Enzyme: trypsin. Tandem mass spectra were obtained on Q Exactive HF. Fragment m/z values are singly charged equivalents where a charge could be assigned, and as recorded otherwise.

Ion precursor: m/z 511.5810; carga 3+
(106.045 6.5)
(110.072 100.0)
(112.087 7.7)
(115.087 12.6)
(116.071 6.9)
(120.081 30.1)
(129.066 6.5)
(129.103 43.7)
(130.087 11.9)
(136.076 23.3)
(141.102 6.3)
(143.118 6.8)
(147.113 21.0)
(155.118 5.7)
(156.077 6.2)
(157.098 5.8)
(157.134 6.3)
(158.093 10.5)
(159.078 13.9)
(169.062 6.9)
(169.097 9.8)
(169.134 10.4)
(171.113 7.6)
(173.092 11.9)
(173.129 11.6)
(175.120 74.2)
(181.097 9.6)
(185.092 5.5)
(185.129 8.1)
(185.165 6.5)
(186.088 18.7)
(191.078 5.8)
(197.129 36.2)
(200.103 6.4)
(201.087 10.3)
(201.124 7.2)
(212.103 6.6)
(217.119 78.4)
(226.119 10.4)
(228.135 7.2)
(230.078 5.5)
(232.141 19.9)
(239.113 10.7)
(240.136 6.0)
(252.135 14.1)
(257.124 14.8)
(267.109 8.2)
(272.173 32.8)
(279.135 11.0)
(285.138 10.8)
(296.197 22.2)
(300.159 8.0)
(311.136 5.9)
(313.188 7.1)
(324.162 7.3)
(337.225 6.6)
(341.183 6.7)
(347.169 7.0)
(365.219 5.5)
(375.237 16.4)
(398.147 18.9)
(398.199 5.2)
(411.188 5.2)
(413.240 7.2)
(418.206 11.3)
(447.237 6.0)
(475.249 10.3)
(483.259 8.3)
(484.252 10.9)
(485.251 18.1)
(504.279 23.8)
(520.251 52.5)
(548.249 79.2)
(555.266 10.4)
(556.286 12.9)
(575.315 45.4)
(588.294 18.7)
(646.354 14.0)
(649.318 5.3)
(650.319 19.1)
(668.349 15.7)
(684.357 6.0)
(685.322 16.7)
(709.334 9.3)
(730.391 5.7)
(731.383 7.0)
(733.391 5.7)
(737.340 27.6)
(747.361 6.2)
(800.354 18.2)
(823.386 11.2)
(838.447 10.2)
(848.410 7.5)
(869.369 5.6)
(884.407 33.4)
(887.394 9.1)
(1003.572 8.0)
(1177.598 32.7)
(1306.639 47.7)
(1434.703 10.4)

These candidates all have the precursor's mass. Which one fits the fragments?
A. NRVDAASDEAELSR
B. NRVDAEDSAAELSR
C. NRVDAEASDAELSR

B, i.e. NRVDAEDSAAELSR. Matched b and y ions by option: 6 for A, 12 for B and 8 for C.

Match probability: 0.99
Fragment assignments:
- y1+, 175.120
- y3+, 375.237
- y4+, 504.279
- y5+, 575.315
- y6+, 646.354
- y7+, 733.391
- y8+, 848.410
- b4+, 485.251
- b5+, 556.286
- b6+, 685.322
- b7+, 800.354
- b8+, 887.394
- y1-NH3+, 158.093
- b8-H2O+, 869.369
- immonium R-NH3, 112.087